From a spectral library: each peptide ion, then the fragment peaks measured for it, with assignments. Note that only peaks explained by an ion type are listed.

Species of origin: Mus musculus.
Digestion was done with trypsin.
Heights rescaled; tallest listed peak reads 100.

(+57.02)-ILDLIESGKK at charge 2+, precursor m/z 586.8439
256.197|4(a2+) 275.204|3(y2+)
284.200|2(b2+) 332.221|2(y3+)
399.217|3(b3+) 419.260|7(y4+)
512.298|3(b4+) 530.297|3(y5-H2O+)
548.299|11(y5+) 578.335|2(prec-NH3++)
661.384|24(y6+) 774.469|21(y7+)
871.493|7(y8-H2O+) 889.496|100(y8+)
984.564|4(y9-H2O+) 1002.574|59(y9+)
Confidence in the match: 0.85

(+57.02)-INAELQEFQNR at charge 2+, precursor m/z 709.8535
272.137|16(y2-NH3+) 356.190|49(b3+)
564.288|20(y4+) 624.808|17(y10++)
675.328|15(y5-H2O+) 693.330|47(y5+)
821.392|67(y6+) 934.463|100(y7+)
1063.503|71(y8+) 1134.554|36(y9+)
1248.597|40(y10+)
Confidence in the match: 0.90

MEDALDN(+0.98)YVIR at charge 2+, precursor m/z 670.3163
316.114|10(int. EDA) 376.121|53(b3+)
533.310|6(y4-NH3+) 550.337|48(y4+)
665.360|69(y5+) 780.394|100(y6+)
875.475|6(y7-H2O+) 893.473|38(y7+)
964.511|17(y8+) 1062.507|3(y9-NH3+)
1079.538|44(y9+) 1190.569|5(y10-H2O+)
1208.575|8(y10+)
Confidence in the match: 0.99